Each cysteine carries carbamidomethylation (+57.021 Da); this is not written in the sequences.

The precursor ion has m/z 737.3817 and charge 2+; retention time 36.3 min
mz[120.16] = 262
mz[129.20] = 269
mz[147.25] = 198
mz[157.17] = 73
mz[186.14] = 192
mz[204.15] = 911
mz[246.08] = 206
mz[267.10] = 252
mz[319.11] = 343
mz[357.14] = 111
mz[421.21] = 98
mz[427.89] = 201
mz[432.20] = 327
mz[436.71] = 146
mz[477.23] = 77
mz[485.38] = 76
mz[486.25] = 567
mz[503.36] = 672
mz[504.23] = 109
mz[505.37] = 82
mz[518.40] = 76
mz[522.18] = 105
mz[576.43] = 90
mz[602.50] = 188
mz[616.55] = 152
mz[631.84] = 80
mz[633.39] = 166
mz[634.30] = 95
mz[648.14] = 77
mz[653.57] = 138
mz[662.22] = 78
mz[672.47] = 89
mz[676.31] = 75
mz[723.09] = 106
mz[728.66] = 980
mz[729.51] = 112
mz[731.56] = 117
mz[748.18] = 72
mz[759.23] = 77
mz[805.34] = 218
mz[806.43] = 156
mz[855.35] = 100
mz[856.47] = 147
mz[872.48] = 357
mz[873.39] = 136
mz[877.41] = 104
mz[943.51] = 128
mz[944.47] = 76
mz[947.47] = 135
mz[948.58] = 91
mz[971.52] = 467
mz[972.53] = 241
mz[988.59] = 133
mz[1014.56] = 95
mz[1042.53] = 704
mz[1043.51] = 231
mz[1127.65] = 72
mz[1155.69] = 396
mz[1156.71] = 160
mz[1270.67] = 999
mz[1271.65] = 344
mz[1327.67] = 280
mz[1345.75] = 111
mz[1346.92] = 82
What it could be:
1. RAEEGESLVALDGK (confidence 99%)
Precursor mass error: +1.2 ppm
Observed mass: 1472.749 Da
Residues the ladder does not order: R1-E3, G5-E6
Identified fragments:
- 129.20: a1
- 147.25: y1
- 186.14: y2-H2O
- 204.15: y2
- 319.11: y3
- 357.14: b3
- 432.20: y4
- 436.71: b8²⁺
- 477.23: b9-H2O²⁺
- 485.38: y5-H2O
- 486.25: b4
- 503.36: y5
- 504.23: y5 isotope
- 602.50: y6
- 672.47: b6
- 728.66: parent-H2O²⁺
- 759.23: b7
- 855.35: b8-NH3
- 872.48: b8
- 873.39: b8 isotope
- 943.51: a9
- 971.52: b9
- 972.53: b9 isotope
- 988.59: y10
- 1014.56: a10
- 1042.53: b10
- 1043.51: b10 isotope
- 1127.65: a11
- 1155.69: b11
- 1156.71: b11 isotope
- 1270.67: b12
- 1271.65: b12 isotope
- 1327.67: b13

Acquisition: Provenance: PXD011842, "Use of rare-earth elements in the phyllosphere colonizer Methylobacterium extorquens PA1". The sample originates from Methylorubrum extorquens PA1. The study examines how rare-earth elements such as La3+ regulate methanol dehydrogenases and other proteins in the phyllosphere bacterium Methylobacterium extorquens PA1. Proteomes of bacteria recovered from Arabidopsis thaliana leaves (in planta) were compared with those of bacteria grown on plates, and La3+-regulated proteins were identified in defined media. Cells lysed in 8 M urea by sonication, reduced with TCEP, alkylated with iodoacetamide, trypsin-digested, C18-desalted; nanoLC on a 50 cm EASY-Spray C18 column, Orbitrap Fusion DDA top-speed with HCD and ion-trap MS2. Sample conditions: strain: PA1; material: bacterial cells. Protease for the digest: trypsin. The fragmentation method was HCD, and the measurements were made on Orbitrap Fusion. The fragment scans are low resolution (about ±0.5 m/z).